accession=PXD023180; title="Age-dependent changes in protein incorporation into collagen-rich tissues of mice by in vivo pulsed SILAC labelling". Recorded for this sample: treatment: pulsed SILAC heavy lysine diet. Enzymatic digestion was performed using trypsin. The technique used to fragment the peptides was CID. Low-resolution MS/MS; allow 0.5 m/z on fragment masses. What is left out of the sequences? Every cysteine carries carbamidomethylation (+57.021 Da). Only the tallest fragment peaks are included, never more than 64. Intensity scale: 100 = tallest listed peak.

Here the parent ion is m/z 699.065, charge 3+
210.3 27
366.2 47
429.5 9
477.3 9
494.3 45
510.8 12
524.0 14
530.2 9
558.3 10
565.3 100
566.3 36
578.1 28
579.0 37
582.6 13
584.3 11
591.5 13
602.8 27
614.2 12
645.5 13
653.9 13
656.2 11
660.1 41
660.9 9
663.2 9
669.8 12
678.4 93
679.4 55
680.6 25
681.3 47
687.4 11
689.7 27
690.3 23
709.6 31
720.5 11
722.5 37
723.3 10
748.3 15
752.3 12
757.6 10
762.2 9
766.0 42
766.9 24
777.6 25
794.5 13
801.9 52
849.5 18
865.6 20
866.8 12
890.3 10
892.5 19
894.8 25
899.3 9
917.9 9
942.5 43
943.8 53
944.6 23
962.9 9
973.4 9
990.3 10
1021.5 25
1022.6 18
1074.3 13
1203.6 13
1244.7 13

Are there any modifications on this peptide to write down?
Yes, report a heavy SILAC label on K8 and a heavy SILAC label on K20.

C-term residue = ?
Lysine, i.e. K.

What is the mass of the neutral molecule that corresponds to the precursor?
In daltons, 2094.173, from (m/z − 1.00728) × 3.

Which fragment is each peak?
y2 210.3 | y4 366.2 | y5 494.3 | y6 565.3 | y7 678.4 | y9 892.5 | y10 1021.5 | y14++ 720.5 | y18++ 942.5 | b6 656.2 | b11 1203.6 | b12++ 660.1 | b13++ 709.6 | b14++ 766.0 | b15++ 801.9 | b16++ 865.6 | b18++ 943.8 | y5-NH3 477.3 | y15++ or y8 777.6 | y6 iso1 566.3 | y10 iso1 1022.6

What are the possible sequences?
VISELNGK(+6.02)NIEDVIAQGVGK(+6.02)
How sure: 0.99
Also possible: none

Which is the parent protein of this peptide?
Large ribosomal subunit protein P2 (Rplp2, P99027), residues 42 to 61; number of other genes with the same peptide: 1.